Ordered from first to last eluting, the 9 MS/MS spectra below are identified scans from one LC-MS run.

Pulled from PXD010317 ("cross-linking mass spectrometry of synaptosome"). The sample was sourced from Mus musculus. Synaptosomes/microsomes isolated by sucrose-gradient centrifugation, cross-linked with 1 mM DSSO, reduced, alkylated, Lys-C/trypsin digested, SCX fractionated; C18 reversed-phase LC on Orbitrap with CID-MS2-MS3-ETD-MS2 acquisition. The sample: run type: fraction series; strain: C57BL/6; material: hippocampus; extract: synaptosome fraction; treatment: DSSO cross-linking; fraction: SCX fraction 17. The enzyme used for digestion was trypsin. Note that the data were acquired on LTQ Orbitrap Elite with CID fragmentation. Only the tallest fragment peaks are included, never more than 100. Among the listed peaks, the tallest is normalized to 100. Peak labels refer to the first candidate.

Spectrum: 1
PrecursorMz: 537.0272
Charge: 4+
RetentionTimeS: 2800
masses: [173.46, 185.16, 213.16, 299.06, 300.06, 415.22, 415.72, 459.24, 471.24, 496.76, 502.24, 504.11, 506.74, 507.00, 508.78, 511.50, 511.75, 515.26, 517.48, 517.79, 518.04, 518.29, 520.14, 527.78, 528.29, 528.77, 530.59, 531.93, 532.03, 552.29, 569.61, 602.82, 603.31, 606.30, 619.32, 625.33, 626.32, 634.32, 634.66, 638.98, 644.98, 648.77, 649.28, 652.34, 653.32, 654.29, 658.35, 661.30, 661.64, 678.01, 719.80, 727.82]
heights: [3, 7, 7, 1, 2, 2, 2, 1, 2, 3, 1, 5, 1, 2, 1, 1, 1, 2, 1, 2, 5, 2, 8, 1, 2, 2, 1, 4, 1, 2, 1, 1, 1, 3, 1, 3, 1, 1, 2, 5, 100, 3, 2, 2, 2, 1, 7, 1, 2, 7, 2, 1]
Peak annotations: 415.72 is y7²⁺, 508.78 is y9²⁺, 552.29 is y10²⁺, 602.82 is y11²⁺, 644.98 is y18³⁺, 678.01 is y19³⁺, 213.16 is b2, 471.24 is b9²⁺, 185.16 is a2
Call: LVGARADEETSSVGREQVNK, probability 0.90
Modifications: none; Chemical formula: C87H149N29O34; Backbone bonds with an ion: 6 of 19; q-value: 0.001; Observed mass: 2144.080 Da; Residues the ladder does not order: G3-E9, S12-V13, G14-K20

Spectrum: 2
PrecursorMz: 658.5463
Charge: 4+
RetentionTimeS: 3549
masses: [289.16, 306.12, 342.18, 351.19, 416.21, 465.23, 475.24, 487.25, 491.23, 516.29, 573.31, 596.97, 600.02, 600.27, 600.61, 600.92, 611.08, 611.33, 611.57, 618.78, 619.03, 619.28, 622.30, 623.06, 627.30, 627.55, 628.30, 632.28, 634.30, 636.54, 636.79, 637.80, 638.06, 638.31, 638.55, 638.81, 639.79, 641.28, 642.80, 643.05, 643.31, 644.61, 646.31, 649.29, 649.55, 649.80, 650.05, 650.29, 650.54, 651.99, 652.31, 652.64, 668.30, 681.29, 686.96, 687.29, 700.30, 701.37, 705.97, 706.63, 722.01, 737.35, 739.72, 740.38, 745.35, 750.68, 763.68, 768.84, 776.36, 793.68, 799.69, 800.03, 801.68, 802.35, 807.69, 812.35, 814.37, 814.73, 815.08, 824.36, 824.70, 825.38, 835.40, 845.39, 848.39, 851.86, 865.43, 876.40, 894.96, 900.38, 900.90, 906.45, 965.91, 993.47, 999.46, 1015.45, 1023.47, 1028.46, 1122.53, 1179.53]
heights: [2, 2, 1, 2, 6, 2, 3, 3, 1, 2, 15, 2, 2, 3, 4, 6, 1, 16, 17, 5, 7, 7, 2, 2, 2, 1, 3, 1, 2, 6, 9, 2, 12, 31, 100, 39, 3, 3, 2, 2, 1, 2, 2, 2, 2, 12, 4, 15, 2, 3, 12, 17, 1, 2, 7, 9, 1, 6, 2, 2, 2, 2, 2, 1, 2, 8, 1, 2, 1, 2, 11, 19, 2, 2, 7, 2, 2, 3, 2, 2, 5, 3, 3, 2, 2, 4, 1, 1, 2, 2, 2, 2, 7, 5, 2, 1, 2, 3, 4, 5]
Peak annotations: 516.29 is y5, 573.31 is y6, 701.37 is y7, 351.19 is y7²⁺, 465.23 is y9²⁺, 768.84 is y14²⁺, 750.68 is y21³⁺, 799.69 is y22³⁺, 600.02 is y22⁴⁺, 636.79 is y23⁴⁺, 851.86 is b15²⁺, 900.38 is b16²⁺, 965.91 is b17²⁺, 686.96 is b18³⁺, 705.97 is b19³⁺, 600.27 is y22⁴⁺ M+1, 687.29 is b18³⁺ M+1, 800.03 is y22³⁺ M+1
Call: SFM(ox)SGRPSQTPEHDEPMQGGNLGR, probability 0.90
Modifications: oxidation on M3; Chemical formula: C107H167N35O39S2; Backbone bonds with an ion: 9 of 23; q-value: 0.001; Observed mass: 2630.156 Da; Residues the ladder does not order: S4-T10, P11-E15, G20-R24

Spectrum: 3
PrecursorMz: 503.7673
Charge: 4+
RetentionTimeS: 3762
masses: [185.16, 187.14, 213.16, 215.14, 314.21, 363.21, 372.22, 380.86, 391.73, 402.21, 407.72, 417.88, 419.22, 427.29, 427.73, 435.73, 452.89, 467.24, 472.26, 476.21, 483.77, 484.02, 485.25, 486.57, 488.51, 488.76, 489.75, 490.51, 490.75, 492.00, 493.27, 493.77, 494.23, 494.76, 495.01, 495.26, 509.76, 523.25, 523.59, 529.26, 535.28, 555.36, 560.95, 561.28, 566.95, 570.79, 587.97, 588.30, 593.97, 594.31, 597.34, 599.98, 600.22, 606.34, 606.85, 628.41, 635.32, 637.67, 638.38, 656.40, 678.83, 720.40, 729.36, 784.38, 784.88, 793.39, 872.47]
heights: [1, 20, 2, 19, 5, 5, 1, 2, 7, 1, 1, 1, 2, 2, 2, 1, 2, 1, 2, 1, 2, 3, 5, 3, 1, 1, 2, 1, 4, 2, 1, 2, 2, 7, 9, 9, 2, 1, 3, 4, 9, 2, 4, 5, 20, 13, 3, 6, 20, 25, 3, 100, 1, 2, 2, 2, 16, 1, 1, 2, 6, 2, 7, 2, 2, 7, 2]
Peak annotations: 435.73 is y7²⁺, 535.28 is y10²⁺, 570.79 is y11²⁺, 380.86 is y11³⁺, 635.32 is y12²⁺, 678.83 is y13²⁺, 452.89 is y13³⁺, 729.36 is y14²⁺, 486.57 is y14³⁺, 793.39 is y15²⁺, 529.26 is y15³⁺, 566.95 is y16³⁺, 599.98 is y17³⁺, 637.67 is y18³⁺, 215.14 is b2, 314.21 is b3, 427.29 is b4, 656.40 is b6, 872.47 is b8, 490.75 is y9-H2O²⁺, 784.38 is y15-H2O²⁺, 187.14 is a2, 628.41 is a6, 185.16 is internal LV-CO, 213.16 is internal LV, 784.88 is y15-H2O²⁺ M+1
Call: TLVLQTSEAAGAHETKPMK, probability 0.99
Modifications: none; Chemical formula: C86H146N24O29S; Backbone bonds with an ion: 10 of 18; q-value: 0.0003; Observed mass: 2011.040 Da; Residues the ladder does not order: A10-A12, H13-K19

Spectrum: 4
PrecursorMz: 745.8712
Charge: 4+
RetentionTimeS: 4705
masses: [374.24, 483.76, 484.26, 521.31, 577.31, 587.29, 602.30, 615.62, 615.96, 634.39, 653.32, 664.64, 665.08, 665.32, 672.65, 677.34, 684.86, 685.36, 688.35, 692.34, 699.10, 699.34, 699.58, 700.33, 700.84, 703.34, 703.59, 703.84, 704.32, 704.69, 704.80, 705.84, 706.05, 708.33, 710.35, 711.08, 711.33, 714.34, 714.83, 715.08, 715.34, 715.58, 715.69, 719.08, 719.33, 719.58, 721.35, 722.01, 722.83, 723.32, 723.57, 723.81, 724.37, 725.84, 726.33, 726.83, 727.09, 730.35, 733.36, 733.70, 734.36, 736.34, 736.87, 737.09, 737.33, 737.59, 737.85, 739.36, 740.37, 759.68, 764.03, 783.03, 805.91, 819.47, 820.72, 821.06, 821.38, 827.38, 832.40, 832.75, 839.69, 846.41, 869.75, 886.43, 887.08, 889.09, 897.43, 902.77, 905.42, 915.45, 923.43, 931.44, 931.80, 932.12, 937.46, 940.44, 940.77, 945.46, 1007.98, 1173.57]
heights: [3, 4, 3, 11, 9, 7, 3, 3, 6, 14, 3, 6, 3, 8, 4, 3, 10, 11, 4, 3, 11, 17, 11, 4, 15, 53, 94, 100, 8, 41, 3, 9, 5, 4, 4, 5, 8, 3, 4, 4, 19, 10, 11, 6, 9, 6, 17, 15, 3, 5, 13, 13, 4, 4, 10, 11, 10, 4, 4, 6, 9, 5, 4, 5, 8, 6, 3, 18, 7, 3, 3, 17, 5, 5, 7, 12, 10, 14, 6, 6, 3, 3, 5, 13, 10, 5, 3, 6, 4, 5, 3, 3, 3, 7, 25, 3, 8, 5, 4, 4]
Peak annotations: 374.24 is y3, 521.31 is y4, 634.39 is y5, 819.47 is y7, 483.76 is y8²⁺, 733.70 is y20³⁺, 937.46 is y25³⁺, 703.34 is y25⁴⁺, 653.32 is b6, 730.35 is b13²⁺, 1007.98 is b19²⁺, 721.35 is b20³⁺, 783.03 is b22³⁺, 820.72 is b23³⁺, 869.75 is b24³⁺, 902.77 is b25³⁺, 945.46 is b26³⁺, 688.35 is y12-H2O²⁺, 724.37 is y13-NH3²⁺, 703.59 is y25⁴⁺ M+1, 703.84 is y25⁴⁺ M+2, 821.06 is b23³⁺ M+1
Call: VAPC(cam)QPEGAHRQQGALQGEM(ox)NALFVQK, probability 0.85; alternatively another sequence or form, probability 0.15
Modifications: carbamidomethylation on C4 and oxidation on M20; Chemical formula: C126H202N40O40S2; Backbone bonds with an ion: 11 of 26; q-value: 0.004; Observed mass: 2979.456 Da; Residues the ladder does not order: V1-A2, P3-P6, G8-Q13, G14-E19, N21-A22

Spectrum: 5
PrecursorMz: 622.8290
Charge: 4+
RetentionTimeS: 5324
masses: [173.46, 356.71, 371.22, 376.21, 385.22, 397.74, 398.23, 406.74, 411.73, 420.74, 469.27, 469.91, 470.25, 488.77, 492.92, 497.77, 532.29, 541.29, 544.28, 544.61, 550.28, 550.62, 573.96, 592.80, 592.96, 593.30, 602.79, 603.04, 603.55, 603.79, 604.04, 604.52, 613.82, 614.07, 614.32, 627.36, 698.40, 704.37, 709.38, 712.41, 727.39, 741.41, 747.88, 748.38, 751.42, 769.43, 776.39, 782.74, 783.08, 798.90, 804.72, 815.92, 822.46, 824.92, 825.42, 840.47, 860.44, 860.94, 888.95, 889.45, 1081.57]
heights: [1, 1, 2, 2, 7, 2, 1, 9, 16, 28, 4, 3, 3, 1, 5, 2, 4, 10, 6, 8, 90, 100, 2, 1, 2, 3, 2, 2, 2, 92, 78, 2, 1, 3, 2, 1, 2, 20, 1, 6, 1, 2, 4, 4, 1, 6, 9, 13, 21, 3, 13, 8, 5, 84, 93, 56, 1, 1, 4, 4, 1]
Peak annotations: 704.37 is y12²⁺, 469.91 is y12³⁺, 747.88 is y13²⁺, 776.39 is y14²⁺, 824.92 is y15²⁺, 550.28 is y15³⁺, 860.44 is y16²⁺, 573.96 is y16³⁺, 888.95 is y17²⁺, 592.96 is y17³⁺, 782.74 is y23³⁺, 712.41 is b8, 356.71 is b8²⁺, 769.43 is b9, 385.22 is b9²⁺, 840.47 is b10, 420.74 is b10²⁺, 469.27 is b11²⁺, 497.77 is b12²⁺, 1081.57 is b13, 541.29 is b13²⁺, 815.92 is y15-H2O²⁺, 751.42 is b9-H2O, 376.21 is b9-H2O²⁺, 822.46 is b10-H2O, 411.73 is b10-H2O²⁺, 488.77 is b12-H2O²⁺, 532.29 is b13-H2O²⁺, 470.25 is y12³⁺ M+1, 550.62 is y15³⁺ M+1, 593.30 is y17³⁺ M+1, 748.38 is y13²⁺ M+1, 783.08 is y23³⁺ M+1, 825.42 is y15²⁺ M+1, 889.45 is y17²⁺ M+1
Call: AASLRGGVGAPGSPSTPPTRFFTEK, probability 0.90
Modifications: none; Chemical formula: C110H174N32O34; Backbone bonds with an ion: 7 of 24; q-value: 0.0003; Observed mass: 2487.287 Da; Residues the ladder does not order: S3-V8, P14-K25

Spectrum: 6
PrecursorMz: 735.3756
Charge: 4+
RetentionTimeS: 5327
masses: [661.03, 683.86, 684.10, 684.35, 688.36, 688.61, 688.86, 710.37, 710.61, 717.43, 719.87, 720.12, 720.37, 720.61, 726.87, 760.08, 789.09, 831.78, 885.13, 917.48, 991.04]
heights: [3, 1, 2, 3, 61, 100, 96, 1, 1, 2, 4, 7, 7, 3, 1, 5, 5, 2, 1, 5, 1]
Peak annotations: 717.43 is y13²⁺, 991.04 is y18²⁺, 661.03 is y18³⁺, 760.08 is y21³⁺, 789.09 is y22³⁺, 831.78 is y23³⁺, 885.13 is y24³⁺, 917.48 is y25³⁺, 688.36 is y25⁴⁺, 688.61 is y25⁴⁺ M+1, 688.86 is y25⁴⁺ M+2
Call: TSPC(cam)QSPTVPEYSAPSLPIRPSRAPSR, probability 0.90
Modifications: carbamidomethylation on C4; Chemical formula: C126H204N38O41S; Backbone bonds with an ion: 7 of 26; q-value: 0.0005; Observed mass: 2937.473 Da; Residues the ladder does not order: T1-S2, P7-V9, P10-A14, P15-R27

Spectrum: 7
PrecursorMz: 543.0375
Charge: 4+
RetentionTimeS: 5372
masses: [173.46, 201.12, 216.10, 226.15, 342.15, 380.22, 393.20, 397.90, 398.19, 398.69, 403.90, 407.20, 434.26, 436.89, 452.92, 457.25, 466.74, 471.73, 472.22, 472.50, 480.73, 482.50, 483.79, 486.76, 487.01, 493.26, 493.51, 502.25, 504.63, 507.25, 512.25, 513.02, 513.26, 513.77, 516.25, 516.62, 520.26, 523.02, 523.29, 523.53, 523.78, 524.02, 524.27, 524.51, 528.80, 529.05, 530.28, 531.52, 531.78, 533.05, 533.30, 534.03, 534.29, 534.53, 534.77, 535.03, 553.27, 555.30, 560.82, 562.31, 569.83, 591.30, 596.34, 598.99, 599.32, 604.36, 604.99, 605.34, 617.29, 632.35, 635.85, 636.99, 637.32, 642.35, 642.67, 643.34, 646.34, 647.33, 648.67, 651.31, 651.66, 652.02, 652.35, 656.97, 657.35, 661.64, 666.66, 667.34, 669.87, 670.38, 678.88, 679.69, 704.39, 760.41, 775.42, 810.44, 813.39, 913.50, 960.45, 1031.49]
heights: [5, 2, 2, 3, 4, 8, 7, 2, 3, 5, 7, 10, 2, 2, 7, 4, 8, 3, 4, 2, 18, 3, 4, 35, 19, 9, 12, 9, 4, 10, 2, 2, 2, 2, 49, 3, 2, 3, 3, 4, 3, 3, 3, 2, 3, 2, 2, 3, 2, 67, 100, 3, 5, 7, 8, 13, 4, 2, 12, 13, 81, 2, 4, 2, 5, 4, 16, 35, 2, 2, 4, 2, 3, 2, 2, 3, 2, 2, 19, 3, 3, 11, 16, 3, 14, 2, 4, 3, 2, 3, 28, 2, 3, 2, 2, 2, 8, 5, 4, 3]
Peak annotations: 913.50 is y9, 457.25 is y9²⁺, 569.83 is y11²⁺, 380.22 is y11³⁺, 605.34 is y12²⁺, 403.90 is y12³⁺, 678.88 is y13²⁺, 452.92 is y13³⁺, 760.41 is y14²⁺, 652.02 is y18³⁺, 216.10 is b2, 553.27 is b5, 813.39 is b7, 407.20 is b7²⁺, 960.45 is b8, 480.73 is b8²⁺, 1031.49 is b9, 516.25 is b9²⁺, 513.26 is b14³⁺, 637.32 is b18³⁺, 560.82 is y11-H2O²⁺, 596.34 is y12-H2O²⁺, 398.69 is b7-NH3²⁺, 471.73 is b8-H2O²⁺, 472.22 is b8-NH3²⁺, 507.25 is b9-H2O²⁺, 652.35 is y18³⁺ M+1
Call: SQSHLPYFAPKPPSDSAVIK, probability 0.90
Modifications: none; Chemical formula: C100H153N25O29; Backbone bonds with an ion: 9 of 19; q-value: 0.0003; Observed mass: 2168.121 Da; Residues the ladder does not order: S1-Q2, S3-L5, P10-K11, P12-S14, D15-V18, I19-K20

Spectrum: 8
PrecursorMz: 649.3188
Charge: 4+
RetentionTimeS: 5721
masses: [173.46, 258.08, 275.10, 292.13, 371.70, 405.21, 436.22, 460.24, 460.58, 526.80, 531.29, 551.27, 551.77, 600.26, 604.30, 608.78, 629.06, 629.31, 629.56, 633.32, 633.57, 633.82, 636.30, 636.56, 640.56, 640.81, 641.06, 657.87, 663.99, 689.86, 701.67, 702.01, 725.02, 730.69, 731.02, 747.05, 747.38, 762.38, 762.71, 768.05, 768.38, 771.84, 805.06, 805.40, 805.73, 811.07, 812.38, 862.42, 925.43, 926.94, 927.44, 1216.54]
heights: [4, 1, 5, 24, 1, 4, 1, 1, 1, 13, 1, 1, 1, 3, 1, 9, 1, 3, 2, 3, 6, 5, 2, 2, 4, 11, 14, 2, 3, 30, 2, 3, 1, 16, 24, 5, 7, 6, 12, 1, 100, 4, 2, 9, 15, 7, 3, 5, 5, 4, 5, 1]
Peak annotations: 526.80 is y8²⁺, 689.86 is y11²⁺, 460.24 is y11³⁺, 747.38 is y12²⁺, 862.42 is y14²⁺, 926.94 is y15²⁺, 663.99 is y16³⁺, 701.67 is y17³⁺, 730.69 is y18³⁺, 768.38 is y19³⁺, 811.07 is y20³⁺, 292.13 is b2, 405.21 is b3, 371.70 is b6²⁺, 436.22 is b7²⁺, 551.27 is b9²⁺, 1216.54 is b10, 608.78 is b10²⁺, 771.84 is b13²⁺, 275.10 is b2-NH3, 600.26 is b10-NH3²⁺, 633.32 is parent-CH4SO⁴⁺, 460.58 is y11³⁺ M+1, 551.77 is b9²⁺ M+1, 633.57 is parent-CH4SO⁴⁺ M+1, 633.82 is parent-CH4SO⁴⁺ M+2, 702.01 is y17³⁺ M+1, 731.02 is y18³⁺ M+1, 927.44 is y15²⁺ M+1
Call: YQLSIHETEDPNDNRYLLVM(ox)K, probability 0.99
Modifications: oxidation on M20; Chemical formula: C113H176N30O38S; Backbone bonds with an ion: 10 of 20; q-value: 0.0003; Observed mass: 2593.246 Da; Residues the ladder does not order: T8-E9, P11-D13, N14-K21

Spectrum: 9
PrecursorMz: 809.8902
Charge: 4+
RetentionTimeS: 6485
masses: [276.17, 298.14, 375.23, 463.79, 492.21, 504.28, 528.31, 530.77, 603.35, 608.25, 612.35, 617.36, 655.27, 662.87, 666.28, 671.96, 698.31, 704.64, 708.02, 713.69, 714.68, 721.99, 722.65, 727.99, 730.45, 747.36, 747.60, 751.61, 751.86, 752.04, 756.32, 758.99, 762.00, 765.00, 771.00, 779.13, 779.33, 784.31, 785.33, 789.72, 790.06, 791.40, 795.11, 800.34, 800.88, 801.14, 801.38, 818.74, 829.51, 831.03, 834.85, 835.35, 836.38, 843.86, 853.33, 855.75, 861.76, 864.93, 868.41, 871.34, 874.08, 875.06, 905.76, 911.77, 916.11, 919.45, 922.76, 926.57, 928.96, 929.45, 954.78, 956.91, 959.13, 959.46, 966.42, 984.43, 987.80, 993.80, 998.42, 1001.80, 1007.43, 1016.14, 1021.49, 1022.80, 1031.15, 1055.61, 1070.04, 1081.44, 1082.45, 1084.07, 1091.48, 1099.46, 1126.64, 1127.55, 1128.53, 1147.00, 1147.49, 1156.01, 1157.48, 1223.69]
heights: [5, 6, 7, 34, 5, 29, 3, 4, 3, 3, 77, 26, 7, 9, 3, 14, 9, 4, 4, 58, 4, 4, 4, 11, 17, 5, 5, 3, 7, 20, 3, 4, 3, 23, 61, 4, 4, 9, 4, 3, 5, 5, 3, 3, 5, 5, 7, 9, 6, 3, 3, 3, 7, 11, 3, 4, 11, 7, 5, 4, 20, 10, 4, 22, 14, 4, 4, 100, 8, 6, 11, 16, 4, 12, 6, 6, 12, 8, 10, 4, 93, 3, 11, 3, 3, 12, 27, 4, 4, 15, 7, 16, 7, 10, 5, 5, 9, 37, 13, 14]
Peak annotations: 276.17 is y2, 375.23 is y3, 504.28 is y4, 617.36 is y5, 730.45 is y6, 829.51 is y7, 926.57 is y8, 463.79 is y8²⁺, 1055.61 is y9, 528.31 is y9²⁺, 1126.64 is y10, 1223.69 is y11, 612.35 is y11²⁺, 662.87 is y12²⁺, 800.34 is b14²⁺, 843.86 is b15²⁺, 956.91 is b17²⁺, 1007.43 is b18²⁺, 671.96 is b18³⁺, 1091.48 is b20²⁺, 727.99 is b20³⁺, 1156.01 is b21²⁺, 771.00 is b21³⁺, 836.38 is b23³⁺, 874.08 is b24³⁺, 911.77 is b25³⁺, 954.78 is b26³⁺, 987.80 is b27³⁺, 1021.49 is b28³⁺, 603.35 is y11-H2O²⁺, 998.42 is b9-NH3, 1157.48 is b10-H2O, 834.85 is b15-H2O²⁺, 835.35 is b15-NH3²⁺, 1147.00 is b21-H2O²⁺, 1147.49 is b21-NH3²⁺, 298.14 is internal PAE
Call: GRC(cam)PSSC(cam)PLC(cam)HVTSSPETPAEPVLLEVTR, probability 0.99
Modifications: carbamidomethylation on C3, carbamidomethylation on C7 and carbamidomethylation on C10; Chemical formula: C135H222N40O46S3; Backbone bonds with an ion: 14 of 28; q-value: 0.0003; Observed mass: 3235.532 Da; Residues the ladder does not order: G1-S14, P16-E17